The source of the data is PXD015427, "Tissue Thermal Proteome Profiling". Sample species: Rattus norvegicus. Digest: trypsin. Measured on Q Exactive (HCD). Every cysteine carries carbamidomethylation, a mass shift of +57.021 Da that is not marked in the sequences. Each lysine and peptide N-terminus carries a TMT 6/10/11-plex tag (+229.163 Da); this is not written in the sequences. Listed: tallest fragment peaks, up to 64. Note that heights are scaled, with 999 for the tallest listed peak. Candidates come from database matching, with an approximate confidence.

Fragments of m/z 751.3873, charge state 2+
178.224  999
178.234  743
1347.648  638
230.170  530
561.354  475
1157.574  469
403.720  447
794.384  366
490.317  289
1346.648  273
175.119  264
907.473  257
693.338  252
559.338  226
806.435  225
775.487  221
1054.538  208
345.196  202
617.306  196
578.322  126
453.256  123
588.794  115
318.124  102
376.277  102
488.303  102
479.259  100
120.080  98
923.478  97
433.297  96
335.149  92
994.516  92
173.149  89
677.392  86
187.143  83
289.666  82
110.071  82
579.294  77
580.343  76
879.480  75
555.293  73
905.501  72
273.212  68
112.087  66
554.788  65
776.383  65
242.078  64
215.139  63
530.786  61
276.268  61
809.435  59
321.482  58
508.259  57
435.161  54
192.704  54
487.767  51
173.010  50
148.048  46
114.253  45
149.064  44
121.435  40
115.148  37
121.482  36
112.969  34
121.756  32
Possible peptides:
1. DYANTLFICR (0.99)
Chemical formula: C64[13C]4H105N16[15N]O19S; Calculated monoisotopic mass: 1500.7598 Da; Explained intensity: 33%; Bond coverage: 9 of 9; Observed mass: 1500.760 Da; Order not shown by the fragments: none
Identified fragments:
112.087  Imm-R-NH3
120.080  Imm-F
175.119  y_1
230.170  whole tag
318.124  y_2-NH3
335.149  y_2
345.196  b_1
508.259  b_2
579.294  b_3
693.338  b_4
776.383  b_5-H2O
794.384  b_5
809.435  y_6
879.480  a_6
907.473  b_6
923.478  y_7
994.516  y_8
1054.538  b_7
1157.574  y_9
Probably mixed in: NHVVEVSDSGLITIAGGK, 3+, precursor 752.10. Ions: y_1 376.277, y_2 433.297, y_3 490.317, y_4 561.354, b_3 580.343, y_6 775.487